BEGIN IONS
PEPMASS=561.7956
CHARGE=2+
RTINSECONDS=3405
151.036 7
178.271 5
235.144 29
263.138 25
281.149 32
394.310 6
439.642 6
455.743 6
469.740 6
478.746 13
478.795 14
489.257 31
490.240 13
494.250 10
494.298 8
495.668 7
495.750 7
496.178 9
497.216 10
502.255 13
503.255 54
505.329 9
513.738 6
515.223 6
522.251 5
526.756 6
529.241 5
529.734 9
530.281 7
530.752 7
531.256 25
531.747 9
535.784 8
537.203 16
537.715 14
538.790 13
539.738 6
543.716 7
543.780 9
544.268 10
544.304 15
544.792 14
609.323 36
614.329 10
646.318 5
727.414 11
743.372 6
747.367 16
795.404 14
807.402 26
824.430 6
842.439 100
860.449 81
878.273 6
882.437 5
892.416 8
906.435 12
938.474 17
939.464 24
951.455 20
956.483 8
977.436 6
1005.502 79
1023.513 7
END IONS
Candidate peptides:
1) VYLTHLDYV | very high
Modifications: none; Molecular formula: C54H79N11O15; Monoisotopic mass: 1121.5757 Da; Cleavages seen: 8 of 8; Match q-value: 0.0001; Precursor neutral mass: 1121.577 Da; Order not shown by the fragments: none
Fragment matches: b7 at 842.439, y7 at 860.449, b8 at 1005.502, b8++ at 503.255, y2 at 281.149, a2 at 235.144, b2 at 263.138, y6 at 747.367, b6 at 727.414, b5 at 614.329, b8-H2O++ at 494.250, y8 at 1023.513, b7-H2O at 824.430, HLDY internal at 529.241, y5 at 646.318

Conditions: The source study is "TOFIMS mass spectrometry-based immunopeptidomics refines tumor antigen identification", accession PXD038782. Species of origin: Homo sapiens. The analysis was done without digesting the sample with a protease. Acquired with CID fragmentation.